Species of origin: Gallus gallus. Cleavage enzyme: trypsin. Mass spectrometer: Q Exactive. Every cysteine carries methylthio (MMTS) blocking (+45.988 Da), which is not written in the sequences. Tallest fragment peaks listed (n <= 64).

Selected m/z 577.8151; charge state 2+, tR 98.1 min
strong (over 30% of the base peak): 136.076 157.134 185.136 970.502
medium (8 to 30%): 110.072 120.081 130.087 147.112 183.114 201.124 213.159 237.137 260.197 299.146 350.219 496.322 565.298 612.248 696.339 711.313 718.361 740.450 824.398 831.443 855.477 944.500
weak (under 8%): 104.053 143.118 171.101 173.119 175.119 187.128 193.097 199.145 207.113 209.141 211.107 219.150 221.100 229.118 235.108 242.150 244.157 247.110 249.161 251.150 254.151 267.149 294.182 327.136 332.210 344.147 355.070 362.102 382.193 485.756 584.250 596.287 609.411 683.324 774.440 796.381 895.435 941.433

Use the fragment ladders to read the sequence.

Precursor record: m/z 577.8151 | charge 2+ | neutral mass 1153.616 Da.

We read the y series from the C-terminus, starting from water plus a proton (19.018):
y1 147.112: +128.094 = K
y2 260.197: +113.085 = L/I
y4 496.322: +236.125 = a gap consistent with H + V
y5 609.411: +113.089 = L/I
y6 740.450: +131.039 = M
y7 855.477: +115.027 = D
y8 970.502: +115.025 = D
Between the last y ion and the whole peptide (MH+): 184.12 = a gap consistent with A + L/I

These steps get as far as <184.12>DDML<236.125>LK, leaving the gaps open. I and L are not distinguished.

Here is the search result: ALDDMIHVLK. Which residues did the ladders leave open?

AL weighs 184.121, for the gap of 184.12.
HV weighs 236.127, for the gap of 236.125.
Whole peptide: calculated 1153.617 Da, measured 1153.616.

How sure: very high
Matched peaks:
| m/z | ion |
|---|---|
| 104.05 | immonium M |
| 110.07 | immonium H |
| 130.09 | y1-NH3 |
| 147.11 | y1 |
| 157.13 | a2 |
| 201.12 | int. LD-CO |
| 209.14 | int. HV-CO |
| 213.16 | int. VL |
| 229.12 | int. LD |
| 237.14 | int. HV |
| 251.15 | int. IH |
| 260.20 | y2 |
| 344.15 | int. LDD |
| 350.22 | int. IHV |
| 362.10 | int. DDM |
| 382.19 | int. MIH |
| 485.76 | y8^2 |
| 496.32 | y4 |
| 609.41 | y5 |
| 740.45 | y6 |
| 855.48 | y7 |
| 895.44 | b8 |
| 970.50 | y8 |